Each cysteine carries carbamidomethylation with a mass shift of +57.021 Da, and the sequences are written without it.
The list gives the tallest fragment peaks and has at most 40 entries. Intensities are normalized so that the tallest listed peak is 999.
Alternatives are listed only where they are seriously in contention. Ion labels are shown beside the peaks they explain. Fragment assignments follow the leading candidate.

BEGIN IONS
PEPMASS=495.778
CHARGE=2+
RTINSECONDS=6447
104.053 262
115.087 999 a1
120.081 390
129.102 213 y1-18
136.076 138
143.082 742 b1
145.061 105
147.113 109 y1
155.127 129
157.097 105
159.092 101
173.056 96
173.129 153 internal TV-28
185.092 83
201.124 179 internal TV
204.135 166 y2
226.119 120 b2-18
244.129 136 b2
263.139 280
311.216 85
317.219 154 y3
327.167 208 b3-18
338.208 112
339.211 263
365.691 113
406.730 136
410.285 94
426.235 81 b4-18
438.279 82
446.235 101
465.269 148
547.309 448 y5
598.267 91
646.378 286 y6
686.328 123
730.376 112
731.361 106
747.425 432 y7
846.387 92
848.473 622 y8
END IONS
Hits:
  (carb)-VTTVTEIGK - confident
Calculated monoisotopic mass: 989.5393 Da
Intensity explained: 60%
Bond coverage: 7 of 8
Order not shown by the fragments: T5-E6

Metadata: The sample is from Homo sapiens. Sample conditions: material: cells; strain: 143B.TK- and its rho0 derivative (mixed); method: SILAC labelling, Q Exactive; silac mix: rho0 cells versus parental 143B.TK- cells. Digested with trypsin. The experiment used HCD for fragmentation.